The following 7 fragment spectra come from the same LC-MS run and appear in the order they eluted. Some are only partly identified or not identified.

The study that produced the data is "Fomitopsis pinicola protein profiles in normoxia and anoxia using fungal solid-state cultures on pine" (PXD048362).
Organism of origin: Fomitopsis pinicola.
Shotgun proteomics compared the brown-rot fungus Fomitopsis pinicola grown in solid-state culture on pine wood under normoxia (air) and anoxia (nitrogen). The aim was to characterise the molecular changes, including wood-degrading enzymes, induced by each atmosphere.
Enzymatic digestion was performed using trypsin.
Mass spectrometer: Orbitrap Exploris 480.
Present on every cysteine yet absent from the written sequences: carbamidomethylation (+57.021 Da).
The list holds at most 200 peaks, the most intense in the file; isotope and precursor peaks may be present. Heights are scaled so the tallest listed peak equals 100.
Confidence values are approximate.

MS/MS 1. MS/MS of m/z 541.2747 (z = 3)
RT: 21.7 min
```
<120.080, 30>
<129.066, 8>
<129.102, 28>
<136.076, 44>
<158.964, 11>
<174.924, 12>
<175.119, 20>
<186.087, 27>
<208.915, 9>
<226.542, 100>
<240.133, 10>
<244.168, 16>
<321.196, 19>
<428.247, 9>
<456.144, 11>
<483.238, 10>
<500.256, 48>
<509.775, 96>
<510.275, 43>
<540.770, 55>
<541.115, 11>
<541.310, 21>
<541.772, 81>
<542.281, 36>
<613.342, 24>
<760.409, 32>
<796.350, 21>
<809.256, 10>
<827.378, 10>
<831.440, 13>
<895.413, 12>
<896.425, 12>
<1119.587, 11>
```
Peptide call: QKQDQYAFISHTR (probable)
Measured neutral mass: 1620.802 Da; Residues whose order the peaks leave open: Q1-Y6, S10-T12
Assigned peaks: 500.256: y4; 136.076: immonium Y; 760.409: y6; 120.080: b2-H2O²⁺; 613.342: y5; 175.119: y1; 831.440: y7; 240.133: b2-NH3

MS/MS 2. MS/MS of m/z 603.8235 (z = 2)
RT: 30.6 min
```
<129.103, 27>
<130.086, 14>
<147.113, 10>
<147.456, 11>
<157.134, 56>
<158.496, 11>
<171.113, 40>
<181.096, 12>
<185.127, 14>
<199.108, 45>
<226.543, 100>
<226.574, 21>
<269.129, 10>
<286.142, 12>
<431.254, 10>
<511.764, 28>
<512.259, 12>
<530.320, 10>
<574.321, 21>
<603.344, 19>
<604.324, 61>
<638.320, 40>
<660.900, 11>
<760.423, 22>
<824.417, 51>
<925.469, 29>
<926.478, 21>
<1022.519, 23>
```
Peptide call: ALPTSVSASM[Oxidation]VK (probable)
Measured neutral mass: 1205.632 Da; Residues whose order the peaks leave open: A1-L2, S5-V6, S7-V11
Assigned peaks: 157.134: a2; 824.417: y8; 199.108: int. PT; 638.320: y6; 171.113: int. PT-CO; 925.469: y9; 511.764: y10²⁺; 129.103: y1-H2O; 1022.519: y10; 760.423: y8-CH4SO; 574.321: y6-CH4SO; 926.478: y9 iso1; 185.127: b2; 130.086: y1-NH3; 286.142: int. PTS; 181.096: int. PT-H2O; 147.113: y1

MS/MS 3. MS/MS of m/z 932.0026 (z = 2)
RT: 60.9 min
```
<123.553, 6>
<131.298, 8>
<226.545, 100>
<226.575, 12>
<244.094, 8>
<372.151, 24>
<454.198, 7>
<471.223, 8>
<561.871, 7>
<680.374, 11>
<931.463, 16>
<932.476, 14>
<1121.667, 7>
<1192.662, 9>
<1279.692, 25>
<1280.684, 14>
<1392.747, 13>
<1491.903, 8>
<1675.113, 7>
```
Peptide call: NEGAVISASGALINFSGKK (probable)
Measured neutral mass: 1861.991 Da; Residues whose order the peaks leave open: N1-E2, G3-A4, A8-I13, N14-K19
Assigned peaks: 1279.692: y13; 372.151: b4; 1280.684: y13 iso1; 680.374: y6; 1192.662: y12; 244.094: b2; 471.223: b5; 454.198: b5-NH3

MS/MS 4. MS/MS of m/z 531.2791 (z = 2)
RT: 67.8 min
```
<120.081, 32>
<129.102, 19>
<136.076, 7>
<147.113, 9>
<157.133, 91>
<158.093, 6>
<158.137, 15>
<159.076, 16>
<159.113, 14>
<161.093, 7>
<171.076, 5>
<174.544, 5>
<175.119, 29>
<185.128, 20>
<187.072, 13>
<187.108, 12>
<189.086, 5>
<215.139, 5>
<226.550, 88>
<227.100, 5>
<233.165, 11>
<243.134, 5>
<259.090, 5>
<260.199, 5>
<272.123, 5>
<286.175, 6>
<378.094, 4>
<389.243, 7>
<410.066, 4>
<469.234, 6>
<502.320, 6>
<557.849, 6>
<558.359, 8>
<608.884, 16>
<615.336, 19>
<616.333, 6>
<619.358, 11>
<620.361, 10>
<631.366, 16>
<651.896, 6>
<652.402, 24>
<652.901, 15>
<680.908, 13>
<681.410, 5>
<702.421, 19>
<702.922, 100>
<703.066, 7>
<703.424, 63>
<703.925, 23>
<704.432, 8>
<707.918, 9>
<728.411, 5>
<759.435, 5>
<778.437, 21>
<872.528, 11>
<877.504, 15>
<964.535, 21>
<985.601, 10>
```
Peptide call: DAFLPELEK (probable)
Measured neutral mass: 1060.544 Da; Residues whose order the peaks leave open: D1-A2, F3-L4, P5-E6, L7-E8
Assigned peaks: 120.081: immonium F; 615.336: y5; 129.102: y1-H2O; 159.076: a2; 187.072: b2; 147.113: y1; 389.243: y3

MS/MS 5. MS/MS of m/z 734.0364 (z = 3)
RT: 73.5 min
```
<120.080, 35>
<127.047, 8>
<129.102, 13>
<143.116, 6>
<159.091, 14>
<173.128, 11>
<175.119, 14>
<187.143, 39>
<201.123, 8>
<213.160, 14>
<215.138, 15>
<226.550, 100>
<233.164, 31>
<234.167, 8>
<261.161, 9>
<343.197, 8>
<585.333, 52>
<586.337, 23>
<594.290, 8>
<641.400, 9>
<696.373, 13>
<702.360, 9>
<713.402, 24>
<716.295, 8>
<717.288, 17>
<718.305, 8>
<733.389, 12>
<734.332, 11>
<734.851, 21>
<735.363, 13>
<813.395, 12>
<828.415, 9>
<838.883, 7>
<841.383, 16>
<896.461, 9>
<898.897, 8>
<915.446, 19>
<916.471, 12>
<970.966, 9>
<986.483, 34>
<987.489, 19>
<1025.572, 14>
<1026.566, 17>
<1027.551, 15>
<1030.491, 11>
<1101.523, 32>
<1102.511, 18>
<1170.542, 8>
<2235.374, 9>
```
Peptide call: FLWNNHFAAIASDQPAIER (secure)
Measured neutral mass: 2199.087 Da; Residues whose order the peaks leave open: F1-L2, W3-A8, P15-E18
Assigned peaks: 585.333: y5; 120.080: immonium F; 986.483: y9; 1101.523: b9; 233.164: a2; 713.402: y6; 586.337: y5 iso1; 915.446: y8; 987.489: y9 iso1; 159.091: immonium W; 175.119: y1; 696.373: y6-NH3; 1030.491: b8; 828.415: y7; 261.161: b2; 343.197: int. AIAS; 234.167: a2 iso1

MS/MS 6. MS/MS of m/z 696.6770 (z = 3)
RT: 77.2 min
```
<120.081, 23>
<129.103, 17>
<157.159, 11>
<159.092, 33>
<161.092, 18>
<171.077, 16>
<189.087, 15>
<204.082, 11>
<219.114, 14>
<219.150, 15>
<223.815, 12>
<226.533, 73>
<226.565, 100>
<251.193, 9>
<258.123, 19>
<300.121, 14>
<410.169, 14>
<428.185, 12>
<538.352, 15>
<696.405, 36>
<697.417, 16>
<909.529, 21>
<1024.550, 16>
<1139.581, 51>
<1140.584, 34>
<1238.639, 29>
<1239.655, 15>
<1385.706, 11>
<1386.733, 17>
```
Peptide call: STEGAWAFVDDNVGTHLIR (probable)
Measured neutral mass: 2087.009 Da; Residues whose order the peaks leave open: S1-T2, E3-A7, N12-T15, H16-R19
Assigned peaks: 1139.581: y10; 1140.584: y10 iso1; 159.092: immonium W; 1238.639: y11; 120.081: immonium F; 909.529: y8; 258.123: int. AW; 161.092: a2; 1024.550: y9; 171.077: b2-H2O; 538.352: y4; 189.087: b2; 300.121: b3-H2O; 219.114: int. AF; 428.185: b5-H2O; 1385.706: y12

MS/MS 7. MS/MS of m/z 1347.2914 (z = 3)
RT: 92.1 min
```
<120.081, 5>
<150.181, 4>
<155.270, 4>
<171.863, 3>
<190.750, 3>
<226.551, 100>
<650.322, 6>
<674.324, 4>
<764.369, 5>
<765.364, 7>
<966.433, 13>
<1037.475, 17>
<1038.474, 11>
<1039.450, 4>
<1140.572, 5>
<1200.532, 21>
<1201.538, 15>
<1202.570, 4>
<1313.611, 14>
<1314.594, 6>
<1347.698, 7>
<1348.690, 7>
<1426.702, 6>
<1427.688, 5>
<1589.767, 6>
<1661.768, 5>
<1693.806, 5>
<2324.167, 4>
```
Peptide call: GSFNPLGAQSRDESVFLDDDQTAYLLYASDNNQNFK (uncertain)
Measured neutral mass: 4038.852 Da
Assigned peaks: 1200.532: y10; 1037.475: y9; 1201.538: y10 iso1; 1313.611: y11; 966.433: y8; 1038.474: y9 iso1; 1426.702: y12; 1589.767: y13; 650.322: y5; 764.369: y6; 120.081: immonium F